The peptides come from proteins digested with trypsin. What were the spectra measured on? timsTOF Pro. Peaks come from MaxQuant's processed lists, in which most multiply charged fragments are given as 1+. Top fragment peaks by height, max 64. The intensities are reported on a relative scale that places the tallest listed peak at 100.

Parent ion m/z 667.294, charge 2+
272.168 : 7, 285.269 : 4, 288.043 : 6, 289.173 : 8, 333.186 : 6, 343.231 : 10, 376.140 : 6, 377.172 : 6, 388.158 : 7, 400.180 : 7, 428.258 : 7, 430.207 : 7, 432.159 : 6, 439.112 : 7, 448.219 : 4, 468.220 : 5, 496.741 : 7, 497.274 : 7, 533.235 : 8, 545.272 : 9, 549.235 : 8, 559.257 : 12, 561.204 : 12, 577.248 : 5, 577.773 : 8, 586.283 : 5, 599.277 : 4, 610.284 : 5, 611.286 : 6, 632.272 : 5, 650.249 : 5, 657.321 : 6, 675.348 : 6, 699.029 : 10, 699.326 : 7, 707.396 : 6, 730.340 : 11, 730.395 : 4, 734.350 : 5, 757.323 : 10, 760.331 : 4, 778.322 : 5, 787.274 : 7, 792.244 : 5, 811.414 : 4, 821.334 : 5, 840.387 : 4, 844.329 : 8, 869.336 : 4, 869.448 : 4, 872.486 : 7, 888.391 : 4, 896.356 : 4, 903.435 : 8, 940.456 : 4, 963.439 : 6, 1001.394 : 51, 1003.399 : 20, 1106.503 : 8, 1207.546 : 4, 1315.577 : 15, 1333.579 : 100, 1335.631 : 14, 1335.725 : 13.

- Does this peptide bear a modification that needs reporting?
  Yes, it bears carbamidomethylation on C3.

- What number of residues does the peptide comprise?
  Residue count: 10.

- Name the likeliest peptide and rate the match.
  {"DRC(cam)EPVEDWK": "99%"}

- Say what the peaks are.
  333.19 y2, 430.21 y3-H2O, 432.16 b3, 448.22 y3, 559.26 y4-H2O, 561.20 b4, 577.25 y4, 757.32 b6, 869.34 b7-NH3, 1001.39 b8, 1333.58 precursor

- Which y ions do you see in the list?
  y2, y3 and y4.

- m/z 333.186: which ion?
  For m/z 333.186, the assignment is y2: the last 2 residues (WK), charge 1+.

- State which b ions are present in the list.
  b3, b4, b6 and b8.